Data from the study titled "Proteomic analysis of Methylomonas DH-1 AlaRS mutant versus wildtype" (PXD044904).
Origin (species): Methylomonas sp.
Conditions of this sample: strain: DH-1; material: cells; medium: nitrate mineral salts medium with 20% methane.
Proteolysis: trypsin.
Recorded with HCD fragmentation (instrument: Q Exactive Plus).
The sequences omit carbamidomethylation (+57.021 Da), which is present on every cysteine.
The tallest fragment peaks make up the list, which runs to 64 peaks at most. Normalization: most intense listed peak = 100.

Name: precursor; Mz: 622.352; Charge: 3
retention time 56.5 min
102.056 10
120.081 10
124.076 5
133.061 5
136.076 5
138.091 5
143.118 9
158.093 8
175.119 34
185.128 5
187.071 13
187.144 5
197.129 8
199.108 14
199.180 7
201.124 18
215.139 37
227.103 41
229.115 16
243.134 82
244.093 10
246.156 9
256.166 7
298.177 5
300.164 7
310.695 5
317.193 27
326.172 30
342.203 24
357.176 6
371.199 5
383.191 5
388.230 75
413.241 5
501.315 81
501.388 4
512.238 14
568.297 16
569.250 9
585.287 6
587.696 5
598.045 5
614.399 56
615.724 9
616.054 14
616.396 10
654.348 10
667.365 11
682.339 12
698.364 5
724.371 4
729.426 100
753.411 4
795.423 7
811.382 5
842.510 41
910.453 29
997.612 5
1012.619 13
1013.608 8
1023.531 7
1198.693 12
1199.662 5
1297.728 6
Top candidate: LEVPEVGEGLIDILAAAR (0.99)
Elemental formula: C83H141N21O27
Theoretical neutral mass: 1864.0306 Da
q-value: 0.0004
Ion assignments:
102.056 10 imm(E)
120.081 10 none
124.076 5 none
133.061 5 none
136.076 5 none
138.091 5 none
143.118 9 none
158.093 8 y1-NH3
175.119 34 y1
185.128 5 int(LA)
187.071 13 int(GE)
187.144 5 none
197.129 8 int(VP)
199.108 14 int(PE-CO)
199.180 7 none
201.124 18 none
215.139 37 a2
227.103 41 int(PE)
229.115 16 none
243.134 82 b2
244.093 10 int(GEG)
246.156 9 y2
256.166 7 int(LAA)
298.177 5 none
300.164 7 y3-NH3
310.695 5 none
317.193 27 y3
326.172 30 int(EVP)
342.203 24 b3
357.176 6 int(GEGL)
371.199 5 none
383.191 5 int(PEVG)
388.230 75 y4
413.241 5 y8-NH3 2+
501.315 81 y5
501.388 4 none
512.238 14 int(PEVGE)
568.297 16 b5
569.250 9 none
585.287 6 none
587.696 5 none
598.045 5 none
614.399 56 y6
615.724 9 none
616.054 14 none
616.396 10 none
654.348 10 none
667.365 11 b6
682.339 12 none
698.364 5 none
724.371 4 none
729.426 100 y7
753.411 4 none
795.423 7 none
811.382 5 none
842.510 41 y8
910.453 29 b9
997.612 5 none
1012.619 13 y10
1013.608 8 none
1023.531 7 b10
1198.693 12 none
1199.662 5 none
1297.728 6 none